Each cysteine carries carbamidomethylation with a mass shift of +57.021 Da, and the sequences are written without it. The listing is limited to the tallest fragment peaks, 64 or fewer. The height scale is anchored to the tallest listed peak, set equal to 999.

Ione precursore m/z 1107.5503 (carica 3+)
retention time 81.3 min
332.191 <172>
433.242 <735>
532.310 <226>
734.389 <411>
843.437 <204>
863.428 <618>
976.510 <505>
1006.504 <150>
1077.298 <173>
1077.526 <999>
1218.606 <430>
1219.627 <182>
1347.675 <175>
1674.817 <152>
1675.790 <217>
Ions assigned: 332.191 y(4), 433.242 y(5), 532.310 y(6), 734.389 y(8), 843.437 b(8), 863.428 y(9), 976.510 y(10), 1006.504 b(9), 1077.526 b(10), 1218.606 y(12), 1674.817 y(16)
Putative IDs:
  AGFKPDVQYAPASNTVAEQQNQIQ(+0.98)AMVTGGAK [90%]
Molecular formula: C143H226N40O49S
Calculated mass: 3319.6143 Da
Mass error: +4.4 ppm
Intensity explained: 86%
Backbone bonds with an ion: 11 of 31
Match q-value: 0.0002
Source protein: Sugar ABC transporter substrate-binding protein (xylF, A0A4Y4BA09)
Neutral mass: 3319.629 Da

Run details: Sample from Microbacterium sp. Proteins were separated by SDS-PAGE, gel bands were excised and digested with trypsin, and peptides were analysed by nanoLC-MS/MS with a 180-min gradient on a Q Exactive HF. Sample details: strain: HG3. The peptides result from digestion with trypsin. Note that the instrument was Q Exactive HF.